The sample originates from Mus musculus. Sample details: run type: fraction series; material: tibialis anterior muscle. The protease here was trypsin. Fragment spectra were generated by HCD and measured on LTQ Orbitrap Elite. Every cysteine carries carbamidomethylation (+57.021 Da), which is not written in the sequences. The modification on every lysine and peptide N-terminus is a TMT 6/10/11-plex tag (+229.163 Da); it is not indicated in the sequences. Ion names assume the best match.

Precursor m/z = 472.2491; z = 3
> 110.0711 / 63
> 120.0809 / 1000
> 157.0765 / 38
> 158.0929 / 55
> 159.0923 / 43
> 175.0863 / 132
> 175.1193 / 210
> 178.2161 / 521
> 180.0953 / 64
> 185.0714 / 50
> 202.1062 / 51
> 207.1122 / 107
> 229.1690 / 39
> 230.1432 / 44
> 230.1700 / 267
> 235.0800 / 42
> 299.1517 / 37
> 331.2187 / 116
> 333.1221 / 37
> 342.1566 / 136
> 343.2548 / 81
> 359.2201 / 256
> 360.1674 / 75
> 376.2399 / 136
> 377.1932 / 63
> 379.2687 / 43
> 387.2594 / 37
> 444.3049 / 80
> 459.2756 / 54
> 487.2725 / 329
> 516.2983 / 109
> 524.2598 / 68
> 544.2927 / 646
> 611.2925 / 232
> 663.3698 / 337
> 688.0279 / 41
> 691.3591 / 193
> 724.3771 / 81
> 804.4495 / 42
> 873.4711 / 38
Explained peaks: y1 +R (175.1193), y3 +YW (524.2598), y4 +S (611.2925), y5 +L (724.3771), b2 +EQ (487.2725), b3 +G (544.2927), b4 +F (691.3591), b5 +L (804.4495), y1-NH3 (158.0929), b6-H2O (873.4711), a1 (331.2187), a2 (459.2756), a3 (516.2983), a4 (663.3698), imm. F (120.0809), imm. W (159.0923), tag ion (230.1700)
Match: EQGFLSYWR
Probability correct: 0.99
Next best: none
PTMs: only the fixed ones
Chemical formula: C64[13C]4H96N15[15N]O17
Calculated monoisotopic mass: 1413.7244 Da
Mass error: +0.8 ppm
Explained intensity: 64%
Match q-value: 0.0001
Source protein: ADP/ATP translocase 4 (Slc25a31, Q3V132)
Protein positions: 77-85
Precursor neutral mass: 1413.725 Da
Order not shown by the fragments: E1-Q2, Y7-W8